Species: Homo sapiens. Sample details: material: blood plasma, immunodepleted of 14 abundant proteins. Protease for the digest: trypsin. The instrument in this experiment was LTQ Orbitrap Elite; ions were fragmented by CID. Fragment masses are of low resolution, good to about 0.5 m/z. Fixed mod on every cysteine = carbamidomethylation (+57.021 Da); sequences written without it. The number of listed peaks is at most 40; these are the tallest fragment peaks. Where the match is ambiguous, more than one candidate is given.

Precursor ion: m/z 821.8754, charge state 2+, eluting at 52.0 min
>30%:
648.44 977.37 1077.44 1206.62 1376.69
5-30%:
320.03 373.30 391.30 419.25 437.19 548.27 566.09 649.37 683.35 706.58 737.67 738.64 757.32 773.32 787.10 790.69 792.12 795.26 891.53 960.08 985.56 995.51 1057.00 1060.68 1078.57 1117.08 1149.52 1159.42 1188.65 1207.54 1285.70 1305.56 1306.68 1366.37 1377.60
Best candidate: EHAVEGDCD(-18.01)FQLLK
P(correct): 0.65
Other candidates: EHAVEGD(-18.01)CDFQLLK (prob. 0.25)
Organism: Homo sapiens; Neutral mass: 1641.736 Da
Assigned peaks for the leading candidate:
320.03  b3-H2O
373.30  y3
419.25  b4-H2O
437.19  b4
548.27  b5-H2O
566.09  b5
648.44  y5
649.37  y5 13C
757.32  y13++
977.37  b9-H2O
995.51  b9
1077.44  y9
1078.57  y9 13C
1188.65  y10-H2O
1206.62  y10
1207.54  y10 13C
1305.56  y11
1306.68  y11 13C
1376.69  y12
1377.60  y12 13C